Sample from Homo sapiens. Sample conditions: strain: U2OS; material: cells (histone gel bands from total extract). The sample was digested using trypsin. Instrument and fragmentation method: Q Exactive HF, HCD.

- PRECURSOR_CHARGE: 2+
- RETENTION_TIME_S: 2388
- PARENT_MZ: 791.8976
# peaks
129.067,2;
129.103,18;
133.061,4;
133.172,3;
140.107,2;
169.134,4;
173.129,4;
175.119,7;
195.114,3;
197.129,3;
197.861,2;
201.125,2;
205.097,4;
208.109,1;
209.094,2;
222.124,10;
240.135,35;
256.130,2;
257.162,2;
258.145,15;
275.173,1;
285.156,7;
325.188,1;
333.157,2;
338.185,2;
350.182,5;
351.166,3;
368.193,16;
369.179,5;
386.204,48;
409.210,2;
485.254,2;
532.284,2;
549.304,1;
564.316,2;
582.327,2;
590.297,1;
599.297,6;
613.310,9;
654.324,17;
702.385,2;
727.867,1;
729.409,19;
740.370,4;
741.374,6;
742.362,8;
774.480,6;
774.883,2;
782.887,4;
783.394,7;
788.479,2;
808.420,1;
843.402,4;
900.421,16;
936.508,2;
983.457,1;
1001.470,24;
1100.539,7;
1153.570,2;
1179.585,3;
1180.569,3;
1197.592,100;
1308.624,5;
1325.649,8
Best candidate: EKQPVTGTEGAFYR
Probability correct: 99%
PTMs: none | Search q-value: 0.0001 | Observed mass: 1581.781 Da
Identified fragments:
ion	m/z
internal GA	129.067
internal PV-CO	169.134
internal VT-CO	173.129
y1	175.119
internal PV	197.129
internal VT	201.125
b2-H2O	240.135
internal KQ	257.162
b2	258.145
internal QPV	325.188
y2	338.185
b3-H2O	368.193
b3-NH3	369.179
b3	386.204
y3	485.254
b5-H2O	564.316
b5	582.327
y11-H2O++	590.297
y11++	599.297
y5	613.310
y12-H2O++	654.324
prec-H2O++	782.887
prec-H2O++ iso1	783.394
y7	843.402
y8	900.421
y9-H2O	983.457
y9	1001.470
y10	1100.539
y11-H2O	1179.585
y11-NH3	1180.569
y11	1197.592
y12-NH3	1308.624
y12	1325.649